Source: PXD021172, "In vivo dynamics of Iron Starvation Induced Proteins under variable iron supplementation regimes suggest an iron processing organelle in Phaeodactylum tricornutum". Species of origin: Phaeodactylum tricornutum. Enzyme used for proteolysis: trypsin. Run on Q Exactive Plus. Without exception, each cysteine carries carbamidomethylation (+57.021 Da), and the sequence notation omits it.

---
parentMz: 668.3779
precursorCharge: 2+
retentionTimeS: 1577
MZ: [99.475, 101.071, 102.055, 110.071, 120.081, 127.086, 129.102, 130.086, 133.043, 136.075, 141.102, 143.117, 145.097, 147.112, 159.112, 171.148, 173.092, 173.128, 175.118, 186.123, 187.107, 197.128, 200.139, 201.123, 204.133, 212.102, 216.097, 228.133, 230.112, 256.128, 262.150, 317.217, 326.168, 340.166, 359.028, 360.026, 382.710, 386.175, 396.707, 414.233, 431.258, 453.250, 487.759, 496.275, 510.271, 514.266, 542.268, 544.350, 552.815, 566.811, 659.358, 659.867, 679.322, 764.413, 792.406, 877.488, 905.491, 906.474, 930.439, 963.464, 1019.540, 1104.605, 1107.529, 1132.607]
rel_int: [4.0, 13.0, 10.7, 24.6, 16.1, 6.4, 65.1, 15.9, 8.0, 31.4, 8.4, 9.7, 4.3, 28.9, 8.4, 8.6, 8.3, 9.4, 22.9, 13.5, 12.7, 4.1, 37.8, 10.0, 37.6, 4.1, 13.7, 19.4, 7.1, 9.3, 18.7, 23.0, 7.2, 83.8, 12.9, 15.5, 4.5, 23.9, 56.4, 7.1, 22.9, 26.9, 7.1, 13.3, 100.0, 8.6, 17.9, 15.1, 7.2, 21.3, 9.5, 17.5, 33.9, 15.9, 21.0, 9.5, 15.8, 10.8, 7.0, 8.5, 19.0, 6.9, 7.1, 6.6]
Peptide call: RNDGVHILNIGK, secure
Molecular formula: C57H98N20O17
Bond coverage: 8 of 11
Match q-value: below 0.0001
Protein: 40S ribosomal protein SA (PTTT1_LOCUS25062, A0A8J9T479)
Taxon: Phaeodactylum tricornutum
Peaks accounted for: H immonium = 110.071, y1-H2O+ = 129.102, y1-NH3+ = 130.086, y1+ = 147.112, y2-H2O+ = 186.123, y2-NH3+ = 187.107, LN-CO internal = 200.139, y2+ = 204.133, LN internal = 228.133, y3+ = 317.217, b6++ = 340.166, b3+ = 386.175, b7++ = 396.707, y4-NH3+ = 414.233, y4+ = 431.258, b8++ = 453.250, b9++ = 510.271, b5+ = 542.268, y5+ = 544.350, b10++ = 566.811, p-NH3++ = 659.867, b6+ = 679.322, a7+ = 764.413, b7+ = 792.406, b8+ = 905.491, b9+ = 1019.540, b10+ = 1132.607